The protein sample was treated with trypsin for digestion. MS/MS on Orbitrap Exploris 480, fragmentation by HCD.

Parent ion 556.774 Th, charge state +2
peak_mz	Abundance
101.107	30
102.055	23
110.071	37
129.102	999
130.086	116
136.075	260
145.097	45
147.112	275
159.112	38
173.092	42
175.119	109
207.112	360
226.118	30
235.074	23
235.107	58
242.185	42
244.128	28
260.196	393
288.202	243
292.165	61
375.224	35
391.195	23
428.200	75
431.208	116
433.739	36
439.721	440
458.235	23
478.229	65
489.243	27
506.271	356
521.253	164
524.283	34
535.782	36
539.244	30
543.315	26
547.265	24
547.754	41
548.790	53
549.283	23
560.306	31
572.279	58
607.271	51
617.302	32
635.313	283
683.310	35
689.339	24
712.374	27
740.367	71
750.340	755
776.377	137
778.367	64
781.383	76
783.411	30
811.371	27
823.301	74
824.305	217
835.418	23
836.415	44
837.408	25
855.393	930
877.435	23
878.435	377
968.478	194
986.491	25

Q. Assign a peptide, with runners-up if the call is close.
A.
1) AYKDEPSFR - near certain, 99%

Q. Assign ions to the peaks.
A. 101.107 -> immonium K; 102.055 -> immonium E; 136.075 -> immonium Y; 175.119 -> y1; 207.112 -> a2; 235.107 -> b2; 244.128 -> internal KD; 292.165 -> internal YK; 431.208 -> y7-NH3++; 439.721 -> y7++; 478.229 -> b4; 489.243 -> y4-NH3; 506.271 -> y4; 521.253 -> y8++; 607.271 -> b5; 617.302 -> y5-H2O; 635.313 -> y5; 750.340 -> y6; 878.435 -> y7